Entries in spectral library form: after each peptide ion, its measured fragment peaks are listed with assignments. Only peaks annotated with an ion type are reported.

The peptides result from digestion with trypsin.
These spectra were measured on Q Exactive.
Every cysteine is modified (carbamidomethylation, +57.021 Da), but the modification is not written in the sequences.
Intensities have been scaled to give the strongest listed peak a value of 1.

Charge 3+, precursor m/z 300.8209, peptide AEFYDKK
101.108 | 0.010 imm(K)
102.055 | 0.229 imm(E)
120.081 | 1.000 imm(F)
129.102 | 0.583 y1-H2O
130.087 | 0.086 y1-NH3
136.076 | 0.577 imm(Y)
147.113 | 0.141 y1
173.092 | 0.157 a2
187.108 | 0.066 y3-NH3²⁺
201.087 | 0.027 b2
244.129 | 0.085 int. DK
257.197 | 0.044 y2-H2O
258.180 | 0.013 y2-NH3
275.208 | 0.226 y2
279.097 | 0.021 int. YD
390.234 | 0.105 y3
406.200 | 0.015 y6-H2O²⁺
535.287 | 0.019 y4-H2O
553.296 | 0.092 y4
Probability: 0.98